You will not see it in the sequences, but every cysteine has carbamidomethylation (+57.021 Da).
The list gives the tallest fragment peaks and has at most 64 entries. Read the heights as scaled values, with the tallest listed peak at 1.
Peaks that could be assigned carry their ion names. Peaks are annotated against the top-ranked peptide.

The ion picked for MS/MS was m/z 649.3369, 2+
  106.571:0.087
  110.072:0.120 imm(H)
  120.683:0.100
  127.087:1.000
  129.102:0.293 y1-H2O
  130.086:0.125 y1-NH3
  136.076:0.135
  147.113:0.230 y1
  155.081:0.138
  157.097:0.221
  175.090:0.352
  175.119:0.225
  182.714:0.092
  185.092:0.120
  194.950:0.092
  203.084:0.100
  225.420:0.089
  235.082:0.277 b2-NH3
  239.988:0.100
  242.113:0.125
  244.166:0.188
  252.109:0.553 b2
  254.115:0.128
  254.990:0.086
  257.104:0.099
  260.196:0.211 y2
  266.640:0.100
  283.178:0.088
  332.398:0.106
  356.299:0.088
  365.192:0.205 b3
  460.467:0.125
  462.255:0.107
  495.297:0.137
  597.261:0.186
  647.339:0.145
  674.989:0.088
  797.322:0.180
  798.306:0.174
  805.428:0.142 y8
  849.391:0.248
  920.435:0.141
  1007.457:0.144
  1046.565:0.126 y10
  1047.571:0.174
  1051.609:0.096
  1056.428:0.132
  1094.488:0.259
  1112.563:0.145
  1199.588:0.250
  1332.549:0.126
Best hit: NHIQTGMAANLK
Chance of being right: 0.90
Chemical formula: C54H92N18O17S
Bond coverage: 5 of 11
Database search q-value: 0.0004
Measured neutral mass: 1296.659 Da
Stretches of unproven order: N1-H2, T5-N10

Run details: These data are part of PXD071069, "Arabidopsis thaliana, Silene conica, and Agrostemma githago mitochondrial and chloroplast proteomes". The study asks how loss of mitochondrial tRNA and ribosomal protein genes has reshaped the mitochondrial translation machinery, by comparing proteomes of purified mitochondria, purified chloroplasts and total leaf tissue across flowering plants with different mitochondrial gene content. Two biological replicates were taken per species and sample type. This subset holds the Arabidopsis thaliana purified chloroplast replicates. Cleaved with trypsin. The spectra come from Q Exactive HF, and fragmentation was by HCD.